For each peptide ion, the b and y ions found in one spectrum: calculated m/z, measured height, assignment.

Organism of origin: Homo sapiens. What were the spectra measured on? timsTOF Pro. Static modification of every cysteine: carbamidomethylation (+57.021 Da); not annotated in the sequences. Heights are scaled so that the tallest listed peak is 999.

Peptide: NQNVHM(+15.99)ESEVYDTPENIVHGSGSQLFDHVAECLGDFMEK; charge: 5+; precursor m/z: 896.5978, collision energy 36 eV
276.155 179 y2
357.152 240 b3
435.182 344 b7^2
478.698 476 b8^2
500.217 230 y8^2
543.219 999 b9^2
554.264 327 y4
592.754 314 b10^2
718.321 263 y12^2
726.313 246 y6
731.799 607 b12^2
782.323 523 b13^2
839.397 203 y7
849.369 472 y14^2
869.357 175 b7
956.389 162 b8
1085.432 192 b9
1182.523 310 y21^2
1184.500 219 b10
1232.057 520 y22^2

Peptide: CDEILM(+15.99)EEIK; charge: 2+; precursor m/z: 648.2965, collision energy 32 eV
260.197 389 y2
405.107 555 b3
518.192 409 b4
518.282 618 y4
665.317 999 y5
778.401 243 y6
891.486 645 y7
1020.528 76 y8
1135.555 319 y9

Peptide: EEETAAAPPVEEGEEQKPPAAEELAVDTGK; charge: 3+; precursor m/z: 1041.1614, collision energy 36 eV
388.135 643 b3
560.220 372 b5
631.257 441 b6
702.294 767 b7
713.383 999 y14^2
1162.069 565 y22^2
1210.595 558 y23^2
1281.632 457 y25^2

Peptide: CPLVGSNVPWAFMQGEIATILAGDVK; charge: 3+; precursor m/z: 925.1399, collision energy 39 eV
258.091 344 b2
371.175 689 b3
418.230 999 y4
470.243 247 b4
489.267 574 y5
500.806 408 y10^2
602.351 373 y6
715.435 528 y7
723.387 545 y14^2
728.340 356 b7
796.921 321 y15^2
816.483 247 y8
827.408 746 b8
887.520 568 y9
924.461 362 b9
925.479 873 y17^2
974.006 545 y18^2
1000.604 637 y10
1110.540 258 b10
1181.577 385 b11
1186.668 264 y12
1314.726 373 y13
1328.646 287 b12

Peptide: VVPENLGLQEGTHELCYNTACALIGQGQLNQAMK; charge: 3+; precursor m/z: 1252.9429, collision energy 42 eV
349.190 549 y3
591.292 999 y5
704.376 718 y6
752.376 429 b14^2
766.390 471 y14^2
832.435 816 y7
889.456 211 y8
950.531 155 b9
970.465 718 b17^2
1074.536 457 y10
1113.528 661 b20^2
1285.604 528 b23^2
1342.146 464 b24^2

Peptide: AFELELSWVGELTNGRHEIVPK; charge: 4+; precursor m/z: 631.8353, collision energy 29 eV
244.166 371 y2
343.234 219 y3
348.155 487 b3
468.275 392 y8^2
525.296 384 y9^2
585.361 169 y5
590.282 322 b5
632.362 429 y11^2
696.883 582 y12^2
703.366 132 b6
725.394 999 y13^2
774.928 491 y14^2
790.398 268 b7
867.968 590 y15^2
878.521 318 y7
911.484 528 y16^2
968.026 417 y17^2
1032.547 305 y18^2
1089.089 91 y19^2

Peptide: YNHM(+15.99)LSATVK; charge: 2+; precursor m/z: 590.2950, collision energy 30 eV
278.114 608 b2
415.172 945 b3
418.266 836 y4
505.298 630 y5
562.208 815 b4
618.382 640 y6
675.292 825 b5
762.324 999 b6
765.417 586 y7

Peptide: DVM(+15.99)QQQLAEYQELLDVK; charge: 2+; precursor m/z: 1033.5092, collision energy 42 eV
246.181 458 y2
361.208 779 y3
362.138 636 b3
474.292 446 y4
490.197 446 b4
587.376 440 y5
618.255 529 b5
716.419 547 y6
746.314 315 b6
844.477 523 y7
859.398 999 b7
930.435 54 b8
1007.541 256 y8
1059.478 137 b9
1136.583 529 y9
1207.620 452 y10
1320.705 65 y11